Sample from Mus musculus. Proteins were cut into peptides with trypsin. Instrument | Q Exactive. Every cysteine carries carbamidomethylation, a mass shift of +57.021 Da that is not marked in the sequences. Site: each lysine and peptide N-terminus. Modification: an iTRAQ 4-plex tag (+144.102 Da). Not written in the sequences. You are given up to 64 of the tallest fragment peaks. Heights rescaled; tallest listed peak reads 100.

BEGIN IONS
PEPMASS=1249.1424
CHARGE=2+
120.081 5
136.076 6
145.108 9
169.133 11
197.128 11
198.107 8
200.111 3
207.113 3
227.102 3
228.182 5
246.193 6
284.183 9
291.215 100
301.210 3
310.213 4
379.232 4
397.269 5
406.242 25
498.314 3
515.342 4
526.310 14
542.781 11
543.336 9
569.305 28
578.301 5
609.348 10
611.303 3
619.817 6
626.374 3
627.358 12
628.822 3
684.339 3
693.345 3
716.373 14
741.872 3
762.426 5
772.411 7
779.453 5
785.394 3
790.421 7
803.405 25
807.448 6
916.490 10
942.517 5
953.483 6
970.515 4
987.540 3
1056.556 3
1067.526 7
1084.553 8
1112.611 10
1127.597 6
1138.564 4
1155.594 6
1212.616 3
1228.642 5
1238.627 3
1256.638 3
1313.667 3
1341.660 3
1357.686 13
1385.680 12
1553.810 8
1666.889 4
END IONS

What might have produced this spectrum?
#1 RLETYYNATEPVISFYDK | very high, 99%

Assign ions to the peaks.
291.215,y1
569.305,y3
803.405,y5
406.242,y2
716.373,y4
526.310,b3-17
1357.686,a10
627.358,b4-17
1385.680,b10
197.128,PV internal
169.133,PV-28 internal
916.490,y6
1112.611,y8
145.108,cleaved tag
543.336,b3
1084.553,b7
790.421,b5-17
1067.526,b7-17
619.817,b9-18^2+
1127.597,a8
136.076,imm Y
1155.594,b8
953.483,b6-17
807.448,b5
942.517,a6
120.081,imm F
397.269,b2-17
779.453,a5
1228.642,a9
515.342,a3
970.515,b6
1138.564,b8-17
310.213,PVI internal
741.872,b11^2+
693.345,b10^2+
628.822,b9^2+
785.394,y5-18
1256.638,b9
227.102,EP internal
1056.556,a7
1238.627,b9-18
301.210,b1
626.374,b4-18
684.339,b10-18^2+

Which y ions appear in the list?
y1, y2, y3, y4, y5, y6 and y8.

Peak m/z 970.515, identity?
Ion: b6. m/z: 970.515. Corresponds to the first 6 residues (RLETYY), charge 1+.